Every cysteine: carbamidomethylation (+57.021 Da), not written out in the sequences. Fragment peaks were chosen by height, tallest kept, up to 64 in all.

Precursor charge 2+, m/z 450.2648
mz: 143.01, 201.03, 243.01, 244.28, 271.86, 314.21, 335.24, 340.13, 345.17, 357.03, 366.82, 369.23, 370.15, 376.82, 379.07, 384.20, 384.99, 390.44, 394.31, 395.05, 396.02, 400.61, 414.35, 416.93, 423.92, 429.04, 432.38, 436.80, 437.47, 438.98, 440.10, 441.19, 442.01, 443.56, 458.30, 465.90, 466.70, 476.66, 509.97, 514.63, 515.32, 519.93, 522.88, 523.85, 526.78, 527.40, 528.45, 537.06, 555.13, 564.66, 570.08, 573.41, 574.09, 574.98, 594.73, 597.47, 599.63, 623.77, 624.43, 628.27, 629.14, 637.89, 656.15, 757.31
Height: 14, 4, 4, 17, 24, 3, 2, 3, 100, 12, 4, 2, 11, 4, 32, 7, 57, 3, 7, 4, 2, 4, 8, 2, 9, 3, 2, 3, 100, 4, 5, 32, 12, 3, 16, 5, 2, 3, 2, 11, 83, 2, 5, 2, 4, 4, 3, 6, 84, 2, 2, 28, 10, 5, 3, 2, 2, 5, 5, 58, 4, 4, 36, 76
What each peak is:
| m/z | ion |
|---|---|
| 345.17 | y3 |
| 555.13 | b6 |
| 515.32 | y5 |
| 757.31 | y7 |
| 628.27 | y6 |
| 384.99 | b4 |
| 656.15 | b7 |
| 379.07 | y7(2+) |
| 441.19 | prec-18(2+) |
| 271.86 | b3 |
| 458.30 | y4 |
| 143.01 | b2 |
| 357.03 | a4 |
| 370.15 | y7-18(2+) |
| 423.92 | b5-18 |
| 440.10 | y4-18 |
| 629.14 | y6 isotope |
Peptide: AAELGITPK
ID confidence: 0.99
Modified residues: none
Error: +3.0 ppm
Explained intensity: 67%
Bond coverage: 6 of 8
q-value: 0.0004
Species: Trichococcus patagoniensis
Measured neutral mass: 898.515 Da

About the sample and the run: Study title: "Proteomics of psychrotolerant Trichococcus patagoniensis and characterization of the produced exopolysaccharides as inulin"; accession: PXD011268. Material from Trichococcus patagoniensis was analysed. Sample conditions: strain: DSM 18806T; material: cells; treatment: growth at 0 °C; extract: French press lysate, in-gel tryptic digest; fraction: gel slice b. Proteins were digested with trypsin. Acquisition: CID on LTQ Orbitrap. Fragment tolerance: 0.5 m/z.